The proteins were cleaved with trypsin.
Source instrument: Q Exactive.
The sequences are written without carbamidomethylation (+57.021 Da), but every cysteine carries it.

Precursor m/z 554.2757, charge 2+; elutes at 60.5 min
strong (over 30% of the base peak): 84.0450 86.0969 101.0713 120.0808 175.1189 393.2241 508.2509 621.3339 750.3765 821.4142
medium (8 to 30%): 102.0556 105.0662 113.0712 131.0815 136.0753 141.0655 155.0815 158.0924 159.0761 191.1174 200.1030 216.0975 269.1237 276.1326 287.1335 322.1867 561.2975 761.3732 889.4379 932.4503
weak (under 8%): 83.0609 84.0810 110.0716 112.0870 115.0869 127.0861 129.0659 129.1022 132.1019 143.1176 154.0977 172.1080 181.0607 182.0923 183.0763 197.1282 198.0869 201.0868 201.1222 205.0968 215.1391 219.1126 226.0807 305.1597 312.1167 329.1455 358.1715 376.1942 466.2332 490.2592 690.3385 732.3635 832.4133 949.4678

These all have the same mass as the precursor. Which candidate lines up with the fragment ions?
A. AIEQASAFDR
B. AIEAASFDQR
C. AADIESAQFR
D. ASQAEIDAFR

D, ASQAEIDAFR. b and y ions matched to peaks: 2 for A, 2 for B, 2 for C and 11 for D.

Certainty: 99%
Annotated peaks:
101.0713: immonium Q
821.4142: y7
86.0969: immonium L/I
393.2241: y3
750.3765: y6
120.0808: immonium F
84.0450: immonium E-H2O
621.3339: y5
508.2509: y4
175.1189: y1
191.1174: AF-CO internal
131.0815: a2
216.0975: SQ internal
159.0761: b2
269.1237: b3-H2O
287.1335: b3
932.4503: y8-NH3
141.0655: b2-H2O
158.0924: y1-NH3
102.0556: immonium E
200.1030: QA internal
322.1867: y2
183.0763: AE-H2O internal
466.2332: y8-H2O(2+)
198.0869: SQ-H2O internal
305.1597: y2-NH3
219.1126: AF internal
358.1715: b4
949.4678: y8
201.0868: AE internal
732.3635: y6-H2O
329.1455: QAE internal
112.0870: immonium R-NH3
172.1080: QA-CO internal
376.1942: y3-NH3